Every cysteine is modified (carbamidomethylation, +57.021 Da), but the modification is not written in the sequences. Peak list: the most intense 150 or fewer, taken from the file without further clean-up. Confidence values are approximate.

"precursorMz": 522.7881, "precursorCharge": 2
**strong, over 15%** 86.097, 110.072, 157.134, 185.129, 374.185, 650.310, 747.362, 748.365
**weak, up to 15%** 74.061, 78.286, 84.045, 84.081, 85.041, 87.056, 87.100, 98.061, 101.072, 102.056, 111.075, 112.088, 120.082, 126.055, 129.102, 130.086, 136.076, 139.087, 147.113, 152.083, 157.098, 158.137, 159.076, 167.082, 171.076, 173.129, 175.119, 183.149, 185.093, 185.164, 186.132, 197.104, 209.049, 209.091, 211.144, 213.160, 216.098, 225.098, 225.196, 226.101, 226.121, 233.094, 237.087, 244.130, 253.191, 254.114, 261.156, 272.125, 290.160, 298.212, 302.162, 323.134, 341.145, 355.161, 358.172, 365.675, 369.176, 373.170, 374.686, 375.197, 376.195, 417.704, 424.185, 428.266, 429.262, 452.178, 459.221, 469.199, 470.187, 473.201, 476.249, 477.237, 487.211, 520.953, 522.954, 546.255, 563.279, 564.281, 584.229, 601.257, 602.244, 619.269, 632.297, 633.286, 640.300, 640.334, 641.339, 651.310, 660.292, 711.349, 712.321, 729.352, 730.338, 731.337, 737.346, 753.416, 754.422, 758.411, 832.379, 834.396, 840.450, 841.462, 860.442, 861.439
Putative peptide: ALLPSSTNNK (firm)
Mods: none
Molecular formula: C44H77N13O16
Calculated monoisotopic mass: 1043.5611 Da
Precursor mass error: +0.5 ppm
Residues the ladder does not order: A1-L2
Peak annotations: 74.061 is immonium T | 84.081 is immonium K-NH3 | 86.097 is immonium L/I | 87.056 is immonium N | 87.100 is immonium L/I 13C | 129.102 is y1-H2O | 130.086 is y1-NH3 | 147.113 is y1 | 157.098 is internal-PS-CO | 157.134 is a2 | 158.137 is a2 13C | 167.082 is internal-PS-H2O | 183.149 is internal-LP-CO | 185.093 is internal-PS | 185.129 is b2 | 186.132 is b2 13C | 211.144 is internal-LP | 216.098 is internal-TN | 244.130 is y2-NH3 | 254.114 is internal-PSS-H2O | 261.156 is y2 | 272.125 is internal-PSS | 298.212 is b3 | 358.172 is y3-NH3 | 365.675 is y7-NH3^2 | 373.170 is internal-PSST | 374.185 is y7^2 | 374.686 is y7^2 13C | 375.197 is y3 | 459.221 is y4-NH3 | 476.249 is y4 | 487.211 is internal-PSSTN | 546.255 is y5-NH3 | 563.279 is y5 | 564.281 is y5 13C | 601.257 is internal-PSSTNN | 632.297 is y6-H2O | 633.286 is y6-NH3 | 650.310 is y6 | 651.310 is y6 13C | 729.352 is y7-H2O | 730.338 is y7-NH3 | 731.337 is y7-NH3 13C | 747.362 is y7 | 748.365 is y7 13C | 860.442 is y8 | 861.439 is y8 13C

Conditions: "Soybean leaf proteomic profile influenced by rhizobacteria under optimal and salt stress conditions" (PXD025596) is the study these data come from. The material is from Glycine max. The sample: material: leaf; setting: growth chamber, vermiculite; time: 28 days after planting. The proteins had been digested by trypsin. These spectra were measured on Q Exactive HF.